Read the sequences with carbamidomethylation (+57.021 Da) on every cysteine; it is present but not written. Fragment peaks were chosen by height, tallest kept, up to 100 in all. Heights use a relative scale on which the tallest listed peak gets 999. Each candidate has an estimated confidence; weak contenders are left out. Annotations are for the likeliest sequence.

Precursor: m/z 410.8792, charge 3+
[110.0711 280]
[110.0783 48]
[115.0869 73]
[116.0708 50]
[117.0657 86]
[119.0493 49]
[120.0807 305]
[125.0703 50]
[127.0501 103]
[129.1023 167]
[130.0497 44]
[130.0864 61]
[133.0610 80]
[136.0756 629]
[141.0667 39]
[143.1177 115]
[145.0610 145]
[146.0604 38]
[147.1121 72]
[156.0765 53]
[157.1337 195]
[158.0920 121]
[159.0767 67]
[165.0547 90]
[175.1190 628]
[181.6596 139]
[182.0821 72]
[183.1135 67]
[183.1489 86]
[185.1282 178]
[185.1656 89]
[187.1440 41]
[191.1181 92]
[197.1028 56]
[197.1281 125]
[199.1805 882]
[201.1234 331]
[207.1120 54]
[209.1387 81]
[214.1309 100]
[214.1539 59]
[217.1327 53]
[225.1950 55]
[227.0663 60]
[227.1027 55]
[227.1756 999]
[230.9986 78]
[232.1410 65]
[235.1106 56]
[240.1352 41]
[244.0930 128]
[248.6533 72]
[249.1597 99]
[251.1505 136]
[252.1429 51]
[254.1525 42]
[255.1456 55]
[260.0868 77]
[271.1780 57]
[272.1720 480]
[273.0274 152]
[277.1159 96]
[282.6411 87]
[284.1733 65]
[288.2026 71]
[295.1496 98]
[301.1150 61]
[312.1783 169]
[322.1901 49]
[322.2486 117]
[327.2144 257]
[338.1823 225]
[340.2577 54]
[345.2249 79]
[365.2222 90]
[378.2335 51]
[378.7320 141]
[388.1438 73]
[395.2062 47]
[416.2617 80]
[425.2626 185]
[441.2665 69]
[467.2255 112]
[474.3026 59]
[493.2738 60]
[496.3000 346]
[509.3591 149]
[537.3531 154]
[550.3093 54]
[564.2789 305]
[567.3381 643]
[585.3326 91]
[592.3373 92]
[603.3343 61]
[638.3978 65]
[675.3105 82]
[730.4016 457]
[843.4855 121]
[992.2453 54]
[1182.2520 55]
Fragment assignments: 175.1190: y1; 312.1783: y2; 425.2626: y3; 496.3000: y4; 248.6533: y4^2; 567.3381: y5; 284.1733: y5^2; 730.4016: y6; 843.4855: y7; 145.0610: b2; 260.0868: b3; 388.1438: b4; 158.0920: y1-NH3; 295.1496: y2-NH3; 550.3093: y5-NH3; 127.0501: b2-H2O; 117.0657: a2; 301.1150: internal-GDQ; 322.1901: internal-ALH; 110.0711: imm. H; 136.0756: imm. Y
Suggested sequence: SGDQLYAALHR, confident
Modified residues: none | Theoretical neutral mass: 1229.6153 Da | Error: +0.4 ppm | Bond coverage: 9 of 10 | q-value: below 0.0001 | Taxon: Mycobacterium tuberculosis | Stretches of unproven order: S1-G2

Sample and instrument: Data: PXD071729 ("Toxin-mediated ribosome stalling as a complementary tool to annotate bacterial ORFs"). Taxonomy: Mycobacterium tuberculosis H37Rv. The peptides come from proteins digested with trypsin. Acquisition was done on Orbitrap Eclipse.